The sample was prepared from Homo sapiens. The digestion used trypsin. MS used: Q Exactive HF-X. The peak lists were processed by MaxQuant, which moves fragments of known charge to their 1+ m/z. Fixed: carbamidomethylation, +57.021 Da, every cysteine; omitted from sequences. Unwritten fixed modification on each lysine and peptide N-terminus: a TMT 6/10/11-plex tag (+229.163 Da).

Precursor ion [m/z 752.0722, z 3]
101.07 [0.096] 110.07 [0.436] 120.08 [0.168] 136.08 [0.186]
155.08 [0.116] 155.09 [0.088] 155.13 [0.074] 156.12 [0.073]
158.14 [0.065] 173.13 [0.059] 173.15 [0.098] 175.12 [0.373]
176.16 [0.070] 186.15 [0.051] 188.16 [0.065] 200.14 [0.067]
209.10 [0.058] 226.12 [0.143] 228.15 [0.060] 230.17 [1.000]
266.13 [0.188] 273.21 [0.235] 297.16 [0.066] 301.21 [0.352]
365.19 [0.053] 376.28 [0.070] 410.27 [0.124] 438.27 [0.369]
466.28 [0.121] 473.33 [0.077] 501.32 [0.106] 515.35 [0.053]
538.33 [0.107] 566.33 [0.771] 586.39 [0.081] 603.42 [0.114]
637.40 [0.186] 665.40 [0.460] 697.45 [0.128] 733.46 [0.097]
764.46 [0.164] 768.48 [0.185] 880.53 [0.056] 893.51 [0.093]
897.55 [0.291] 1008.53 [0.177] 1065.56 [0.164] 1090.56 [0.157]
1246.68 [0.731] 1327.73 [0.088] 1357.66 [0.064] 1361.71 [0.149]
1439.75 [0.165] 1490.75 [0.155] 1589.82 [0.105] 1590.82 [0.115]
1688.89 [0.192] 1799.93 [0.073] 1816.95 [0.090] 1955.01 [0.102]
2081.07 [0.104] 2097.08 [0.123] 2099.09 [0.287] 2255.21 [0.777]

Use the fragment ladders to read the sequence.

Neutral mass 2253.195 Da (precursor m/z 752.0722, 3+).

The y series goes from the C-terminus, and its starting value is water plus a proton (19.018):
y1 175.12: +156.10 = R
y3 603.42: +428.30 = a mass that would fit A + K(+229.16)
y5 897.55: +294.13 = tentatively F + F
y ion 1246.68: +349.13 = a mass that would fit W + Y
y ion 1361.71: +115.03 = D
y ion 1490.75: +129.04 = E
y ion 1589.82: +99.07 = V
y ion 1688.89: +99.07 = V
y ion 1816.95: +128.06 = Q
Step from the final y ion to the whole peptide (MH+): 437.25 = a mass that would fit A + H, after taking off the terminal +229.16

b fragments, read from the N-terminus, starting with one proton (1.007):
b1 301.21: +300.20 = A with the terminal +229.16
b2 438.27: +137.06 = H
b3 566.33: +128.06 = Q
b4 665.40: +99.07 = V
b5 764.46: +99.06 = V
b6 893.51: +129.05 = E
b7 1008.53: +115.02 = D
b8 1065.56: +57.03 = G
b10 1357.66: +292.10 = a mass that would fit E + Y

So far the sequence reads AHQVVEDG{292.10}{294.13}{428.30}R, with masses in place of the unread parts.

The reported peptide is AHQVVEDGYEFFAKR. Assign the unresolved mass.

YE weighs 292.106, for the gap of 292.10.
FF weighs 294.137, for the gap of 294.13.
AK(+229.16) weighs 428.295, for the gap of 428.30.
Whole peptide: calculated 2253.195 Da, measured 2253.195.

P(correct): 0.99
Fragment annotation:
101.07 → Q immonium
110.07 → H immonium
120.08 → F immonium
136.08 → Y immonium
175.12 → y1
230.17 → intact tag
266.13 → int(HQ)
273.21 → a1
301.21 → b1
365.19 → int(HQV)
410.27 → a2
438.27 → b2
515.35 → y2-NH3
538.33 → a3
566.33 → b3
586.39 → y3-NH3
603.42 → y3
637.40 → a4
665.40 → b4
733.46 → y4-NH3
764.46 → b5
880.53 → y5-NH3
893.51 → b6
897.55 → y5
1008.53 → b7
1065.56 → b8
1246.68 → y8
1357.66 → b10
1361.71 → y9
1490.75 → y10
1589.82 → y11
1590.82 → y11 M+1
1688.89 → y12
1799.93 → y13-NH3
1816.95 → y13